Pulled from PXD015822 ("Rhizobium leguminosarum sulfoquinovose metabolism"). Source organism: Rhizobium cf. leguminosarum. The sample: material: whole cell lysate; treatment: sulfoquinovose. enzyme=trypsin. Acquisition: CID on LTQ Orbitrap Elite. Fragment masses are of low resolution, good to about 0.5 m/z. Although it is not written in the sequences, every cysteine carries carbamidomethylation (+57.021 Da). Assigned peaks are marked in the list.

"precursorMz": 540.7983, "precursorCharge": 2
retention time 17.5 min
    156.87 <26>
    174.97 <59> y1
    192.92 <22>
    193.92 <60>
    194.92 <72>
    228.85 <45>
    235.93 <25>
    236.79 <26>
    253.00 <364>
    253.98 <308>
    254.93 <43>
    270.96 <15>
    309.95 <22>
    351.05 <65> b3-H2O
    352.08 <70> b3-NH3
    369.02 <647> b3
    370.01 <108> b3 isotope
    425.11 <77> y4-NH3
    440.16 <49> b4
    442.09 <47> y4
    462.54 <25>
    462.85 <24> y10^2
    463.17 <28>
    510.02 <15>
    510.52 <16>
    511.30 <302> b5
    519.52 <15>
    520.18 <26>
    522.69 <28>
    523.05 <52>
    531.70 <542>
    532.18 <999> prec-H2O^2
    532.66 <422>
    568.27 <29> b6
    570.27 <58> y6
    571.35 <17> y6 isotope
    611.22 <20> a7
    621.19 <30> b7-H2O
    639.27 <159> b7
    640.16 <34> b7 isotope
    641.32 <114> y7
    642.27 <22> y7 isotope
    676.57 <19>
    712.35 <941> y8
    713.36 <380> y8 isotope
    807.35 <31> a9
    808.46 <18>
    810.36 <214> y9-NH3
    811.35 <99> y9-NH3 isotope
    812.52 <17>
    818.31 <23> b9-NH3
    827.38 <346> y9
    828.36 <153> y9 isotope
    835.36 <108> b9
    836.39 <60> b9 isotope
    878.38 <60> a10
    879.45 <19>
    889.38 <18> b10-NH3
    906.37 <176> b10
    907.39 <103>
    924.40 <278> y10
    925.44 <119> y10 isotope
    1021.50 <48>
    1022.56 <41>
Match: RPDAAGAPVAR (99%)
Mods: none | Molecular formula: C45H77N17O14 | Explained intensity: 71% | Bonds covered: 9 of 10 | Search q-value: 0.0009 | Neutral mass: 1079.582 Da | Residues whose order the peaks leave open: P8-V9